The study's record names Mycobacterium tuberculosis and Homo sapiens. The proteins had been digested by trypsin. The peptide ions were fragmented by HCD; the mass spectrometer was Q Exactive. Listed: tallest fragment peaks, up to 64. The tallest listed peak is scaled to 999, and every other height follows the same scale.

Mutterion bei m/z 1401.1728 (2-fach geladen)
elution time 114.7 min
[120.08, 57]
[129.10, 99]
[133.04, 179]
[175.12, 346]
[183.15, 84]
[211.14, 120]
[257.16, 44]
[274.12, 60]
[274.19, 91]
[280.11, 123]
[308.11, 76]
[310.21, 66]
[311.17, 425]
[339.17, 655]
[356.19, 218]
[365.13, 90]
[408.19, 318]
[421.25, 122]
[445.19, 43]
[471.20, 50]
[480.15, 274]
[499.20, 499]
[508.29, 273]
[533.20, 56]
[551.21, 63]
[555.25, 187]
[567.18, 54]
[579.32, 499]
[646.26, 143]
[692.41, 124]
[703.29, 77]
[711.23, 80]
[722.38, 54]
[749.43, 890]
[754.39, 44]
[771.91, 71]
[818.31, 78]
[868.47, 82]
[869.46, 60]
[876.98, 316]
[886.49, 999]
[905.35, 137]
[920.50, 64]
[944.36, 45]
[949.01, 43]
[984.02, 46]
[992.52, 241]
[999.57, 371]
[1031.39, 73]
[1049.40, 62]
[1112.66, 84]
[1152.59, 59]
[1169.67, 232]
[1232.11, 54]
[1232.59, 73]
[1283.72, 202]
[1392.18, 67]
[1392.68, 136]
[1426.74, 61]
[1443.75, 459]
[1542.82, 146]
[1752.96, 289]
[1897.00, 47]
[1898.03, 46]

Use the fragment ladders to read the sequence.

The precursor is at m/z 1401.1728, its charge is 2+, and its neutral mass is 2800.331 Da.

From the C-terminus, the y series, with water plus one proton (19.018) as its origin:
y1 175.12: +156.10 = R
y2 274.19: +99.07 = V
y3 421.25: +147.06 = F
y4 508.29: +87.04 = S
y5 579.32: +71.03 = A
y6 692.41: +113.09 = L/I
y7 749.43: +57.02 = G
y8 886.49: +137.06 = H
y9 999.57: +113.08 = L/I
y10 1112.66: +113.09 = L/I
y11 1169.67: +57.01 = G
y12 1283.72: +114.05 = N
y13 1443.75: +160.03 = C(+57.02)
y14 1542.82: +99.07 = V
y16 1752.96: +210.14 = a gap that could be L/I + P
y18 1897.00: +144.04 = a gap that could be G + S
Delta mass, final y ion to intact peptide (MH+): 904.34 = a stretch of undetermined residues

Starting from a proton (1.007), the b series reads from the N-terminus:
b? 339.17: +338.16 = a stretch of undetermined residues
b? 499.20: +160.03 = C(+57.02)
b? 646.26: +147.06 = F
b? 703.29: +57.03 = G
b? 818.31: +115.02 = D
b? 905.35: +87.04 = S
b? 1049.40: +144.05 = a gap that could be G + S

Together the steps give [338.16]C(+57.02)FGDS[144.05][210.14]VC(+57.02)NGLLHGLASFVR, with each open stretch written as its mass. Read L as L or I.

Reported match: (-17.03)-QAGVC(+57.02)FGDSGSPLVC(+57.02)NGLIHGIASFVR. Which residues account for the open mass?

Gap 338.16 -> (-17.03)-QAGV (338.159)
Gap 144.05 -> GS (144.053)
Gap 210.14 -> PL (210.137)
Peptide mass: 2800.343 Da (calculated).

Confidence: 99%
Ion assignments: 120.08 (F immonium), 133.04 (C(cam) immonium), 175.12 (y1), 183.15 (int PL-CO), 211.14 (int PL), 257.16 (y2-NH3), 274.19 (y2), 280.11 (int C(+57.02)F-CO), 308.11 (int C(+57.02)F), 310.21 (int PLV), 311.17 (a4), 339.17 (b4), 365.13 (int C(+57.02)FG), 421.25 (y3), 445.19 (int C(+57.02)NGL), 471.20 (a5), 480.15 (int C(+57.02)FGD), 499.20 (b5), 508.29 (y4), 579.32 (y5), 646.26 (b6), 692.41 (y6), 703.29 (b7), 722.38 (y13++), 749.43 (y7), 771.91 (y14++), 818.31 (b8), 868.47 (y8-H2O), 869.46 (y8-NH3), 876.98 (y16++), 886.49 (y8), 905.35 (b9), 920.50 (y17++), 944.36 (b10-H2O), 949.01 (y18++), 984.02 (y19-NH3++), 992.52 (y19++), 999.57 (y9), 1031.39 (b11-H2O), 1049.40 (b11), 1112.66 (y10), 1169.67 (y11), 1232.11 (y23++), 1283.72 (y12), 1392.18 (precursor-H2O++), 1392.68 (precursor-H2O++ M+1), 1443.75 (y13), 1542.82 (y14), 1752.96 (y16), 1897.00 (y18)